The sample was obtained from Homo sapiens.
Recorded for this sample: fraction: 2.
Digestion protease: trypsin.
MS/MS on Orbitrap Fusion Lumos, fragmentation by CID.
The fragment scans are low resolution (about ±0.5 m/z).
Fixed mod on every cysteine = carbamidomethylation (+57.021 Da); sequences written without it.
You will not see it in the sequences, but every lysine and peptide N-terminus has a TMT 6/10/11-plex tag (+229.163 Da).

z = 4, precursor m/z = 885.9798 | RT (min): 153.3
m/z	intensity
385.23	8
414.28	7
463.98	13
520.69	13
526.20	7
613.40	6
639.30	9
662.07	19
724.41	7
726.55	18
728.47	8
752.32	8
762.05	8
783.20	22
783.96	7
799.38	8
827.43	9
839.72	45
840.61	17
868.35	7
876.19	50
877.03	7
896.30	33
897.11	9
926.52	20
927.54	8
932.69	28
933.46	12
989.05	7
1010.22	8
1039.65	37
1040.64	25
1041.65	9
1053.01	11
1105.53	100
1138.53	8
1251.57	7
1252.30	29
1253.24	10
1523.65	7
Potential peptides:
#1 TVLGQVVLPGEELLLPEQEDAEGPGGAVERPL - 90%
Modified residues: only the fixed ones
Monoisotopic mass: 3539.8926 Da
Precursor mass error: -0.7 ppm
Matched intensity: 56%
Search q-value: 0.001
Taxon: Homo sapiens
Measured neutral mass: 3539.890 Da
Order taken from the database: T1-Q5, P9-E11, P16-A27, V28-E29, R30-L32
Fragment matches: 385.23 y3, 613.40 y5, 876.19 y17++, 932.69 y18++, 989.05 y19++, 1251.57 y24++, 728.47 b5, 414.28 b6++, 926.52 b7, 463.98 b7++, 1039.65 b8, 662.07 b11++, 726.55 b12++, 783.20 b13++, 839.72 b14++, 896.30 b15++, 724.41 y7-NH3, 827.43 b6 or y16++, 927.54 b7 isotope, 1040.64 b8 isotope